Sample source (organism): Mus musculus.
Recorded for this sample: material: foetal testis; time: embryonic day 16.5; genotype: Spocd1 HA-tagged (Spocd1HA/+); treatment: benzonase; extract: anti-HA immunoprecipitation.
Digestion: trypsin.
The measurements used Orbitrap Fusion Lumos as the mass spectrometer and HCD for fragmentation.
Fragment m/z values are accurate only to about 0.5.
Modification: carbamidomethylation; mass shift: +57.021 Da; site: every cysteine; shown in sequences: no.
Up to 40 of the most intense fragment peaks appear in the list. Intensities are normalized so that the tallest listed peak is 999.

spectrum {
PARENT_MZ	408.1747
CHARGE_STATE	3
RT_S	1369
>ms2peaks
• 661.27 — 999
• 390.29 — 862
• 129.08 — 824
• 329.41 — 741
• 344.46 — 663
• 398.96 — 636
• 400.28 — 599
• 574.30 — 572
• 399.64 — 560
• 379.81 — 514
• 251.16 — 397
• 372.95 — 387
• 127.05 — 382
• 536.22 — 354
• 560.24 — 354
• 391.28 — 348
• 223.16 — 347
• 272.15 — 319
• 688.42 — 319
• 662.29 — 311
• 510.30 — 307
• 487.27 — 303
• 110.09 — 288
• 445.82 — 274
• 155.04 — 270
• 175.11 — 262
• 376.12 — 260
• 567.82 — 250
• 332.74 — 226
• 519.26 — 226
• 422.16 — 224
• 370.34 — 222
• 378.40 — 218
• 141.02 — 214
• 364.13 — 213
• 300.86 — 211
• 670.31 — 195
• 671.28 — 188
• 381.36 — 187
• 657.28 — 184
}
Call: ANEEDKNCSR [0.99]
Modifications: only the fixed ones; Formula: C45H75N17O21S; Mass error: -1.8 ppm; Protein's organism: Mus musculus; Neutral mass: 1221.502 Da; Residues the ladder does not order: A1-E4, C8-S9
Marked peaks:
175.11,y1
332.74,y5++
344.46,b6++
381.36,y6-H2O++
390.29,y6++
422.16,y3
445.82,y7-H2O++
519.26,y8++ or y4-NH3
536.22,y4